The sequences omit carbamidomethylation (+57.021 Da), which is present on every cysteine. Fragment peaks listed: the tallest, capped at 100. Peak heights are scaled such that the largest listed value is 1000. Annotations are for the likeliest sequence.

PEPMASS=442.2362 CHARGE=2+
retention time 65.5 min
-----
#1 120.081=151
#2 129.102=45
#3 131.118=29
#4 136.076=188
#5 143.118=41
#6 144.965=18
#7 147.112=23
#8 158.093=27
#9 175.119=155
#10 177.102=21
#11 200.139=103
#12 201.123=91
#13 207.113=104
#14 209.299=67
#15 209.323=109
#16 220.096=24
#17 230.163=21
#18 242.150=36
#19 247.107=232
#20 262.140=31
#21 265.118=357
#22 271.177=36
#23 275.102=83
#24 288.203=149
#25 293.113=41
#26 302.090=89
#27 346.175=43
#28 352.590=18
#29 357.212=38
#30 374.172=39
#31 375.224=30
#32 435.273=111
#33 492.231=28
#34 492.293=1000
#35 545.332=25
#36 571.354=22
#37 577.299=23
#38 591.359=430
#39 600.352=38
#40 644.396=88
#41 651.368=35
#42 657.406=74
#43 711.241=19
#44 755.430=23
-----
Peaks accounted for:
mz,ion
175.119,y1
288.203,y2
435.273,y3
492.293,y4
591.359,y5
293.113,b2
158.093,y1-NH3
271.177,y2-NH3
275.102,b2-H2O
374.172,b3-H2O
265.118,a2
120.081,Imm-F
136.076,Imm-Y
Peptide call: EYVGFIR (0.99)
Theoretical neutral mass: 882.4600 Da
Bonds covered: 5 of 6
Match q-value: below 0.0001
Protein: Protein translocase subunit SecY (secY, A0A3Q8CB28)
Precursor neutral mass: 882.458 Da

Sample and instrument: Sample conditions: organism: Liquorilactobacillus hordei; strain: TMW 1.1822; material: whole culture cells; treatment: none (single culture); time: 10 hour; medium: water kefir medium. Proteins were proteolysed with trypsin. Fragment spectra were generated by HCD and measured on Q Exactive HF.